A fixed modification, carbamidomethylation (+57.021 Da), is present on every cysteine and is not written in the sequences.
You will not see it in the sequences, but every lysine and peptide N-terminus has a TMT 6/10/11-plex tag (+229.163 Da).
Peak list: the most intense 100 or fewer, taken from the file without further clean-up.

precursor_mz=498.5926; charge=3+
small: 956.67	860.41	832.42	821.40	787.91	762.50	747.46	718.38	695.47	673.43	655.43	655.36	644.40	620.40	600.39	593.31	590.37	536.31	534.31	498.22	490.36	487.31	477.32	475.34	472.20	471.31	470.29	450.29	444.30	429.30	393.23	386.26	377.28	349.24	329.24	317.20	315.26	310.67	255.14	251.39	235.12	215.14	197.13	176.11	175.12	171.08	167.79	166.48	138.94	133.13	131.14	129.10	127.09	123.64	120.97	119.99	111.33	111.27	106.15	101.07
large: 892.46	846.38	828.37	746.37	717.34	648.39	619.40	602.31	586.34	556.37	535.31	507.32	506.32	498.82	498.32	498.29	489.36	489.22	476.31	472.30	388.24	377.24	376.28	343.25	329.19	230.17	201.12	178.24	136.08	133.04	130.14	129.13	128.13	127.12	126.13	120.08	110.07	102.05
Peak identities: 535.31 b3; 489.22 y4; 717.34 y6; 230.17 tag ion; 892.46 b6; 846.38 y7; 388.24 b2; 648.39 b4; 329.19 y3; 507.32 a3; 120.08 imm. F; 129.13 reporter; 602.31 y5; 130.14 reporter; 128.13 reporter; 102.05 imm. E; 126.13 reporter; 133.04 imm. C(cam); 828.37 y7-H2O; 127.12 reporter; 131.14 reporter; 536.31 b3+i; 620.40 a4; 175.12 y1; 472.20 y4-NH3; 317.20 b1; 255.14 y2-NH3
Top candidate: SAFIEDLCGPR
Est. probability: 99%
Modified residues: only the fixed ones; Elemental formula: C62[13C]4H105N16[15N]O20S; Theoretical neutral mass: 1492.7547 Da; Intensity explained: 45%; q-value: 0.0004; Source protein: Extracellular matrix protein 1 (ECM1, A0ABI7ZTE5); Species: Felis catus; Stretches of unproven order: G9-P10

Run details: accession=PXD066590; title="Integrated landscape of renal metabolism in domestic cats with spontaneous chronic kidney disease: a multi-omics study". Taxon: Felis catus. Sample conditions: material: kidney medulla. The proteins underwent trypsin digestion. Recorded on Orbitrap Fusion Lumos.